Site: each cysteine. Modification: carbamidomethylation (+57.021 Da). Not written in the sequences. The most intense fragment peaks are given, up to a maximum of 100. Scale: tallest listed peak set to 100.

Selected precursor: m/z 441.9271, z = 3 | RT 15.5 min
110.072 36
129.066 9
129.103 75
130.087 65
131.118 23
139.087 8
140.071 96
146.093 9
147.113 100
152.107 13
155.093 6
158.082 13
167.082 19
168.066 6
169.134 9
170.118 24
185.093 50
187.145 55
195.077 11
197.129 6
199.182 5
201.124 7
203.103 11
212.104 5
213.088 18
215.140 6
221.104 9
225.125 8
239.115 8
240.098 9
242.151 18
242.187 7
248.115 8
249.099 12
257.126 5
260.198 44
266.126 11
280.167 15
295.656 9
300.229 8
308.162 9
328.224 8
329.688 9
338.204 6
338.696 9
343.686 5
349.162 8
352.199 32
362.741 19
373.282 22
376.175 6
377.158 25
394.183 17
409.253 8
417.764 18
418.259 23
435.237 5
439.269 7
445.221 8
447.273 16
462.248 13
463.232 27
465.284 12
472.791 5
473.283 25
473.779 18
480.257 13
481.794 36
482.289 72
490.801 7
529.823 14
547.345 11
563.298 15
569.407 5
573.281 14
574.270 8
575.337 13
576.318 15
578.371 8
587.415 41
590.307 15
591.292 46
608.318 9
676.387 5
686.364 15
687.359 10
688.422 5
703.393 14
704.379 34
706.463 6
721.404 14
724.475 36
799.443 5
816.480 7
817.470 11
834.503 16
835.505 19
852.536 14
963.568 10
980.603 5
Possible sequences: {"ETLQQHK[hydroxyisobutyryl]LLK": 0.90}
Monoisotopic mass: 1322.7558 Da | Precursor mass error: +2.8 ppm | Bonds covered: 8 of 9 | Protein's organism: Mus musculus | Stretches of unproven order: E1-T2
Annotated peaks:
147.113 → y1
129.103 → y1-H2O
482.289 → y7-NH3++
130.087 → y1-NH3
187.145 → y3++
260.198 → y2
587.415 → y4
110.072 → immonium H
724.475 → y5
418.259 → y6-NH3++
373.282 → y3
362.741 → y5++
835.505 → y6-NH3
213.088 → b2-H2O
394.183 → internal-QQH
852.536 → y6
480.257 → internal-QHK[hydroxyisobutyryl]
465.284 → internal-HK[hydroxyisobutyryl]L
203.103 → a2
547.345 → y8++
963.568 → y7-NH3
608.318 → internal-QQHK[hydroxyisobutyryl]
578.371 → internal-HK[hydroxyisobutyryl]LL
242.187 → y2-H2O
490.801 → y7++
569.407 → y4-H2O

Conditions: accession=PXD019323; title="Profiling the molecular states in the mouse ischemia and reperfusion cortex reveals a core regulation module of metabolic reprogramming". Species sampled: Mus musculus. The proteins were cleaved with trypsin. Mass spectrometer Q Exactive Plus, fragmentation HCD.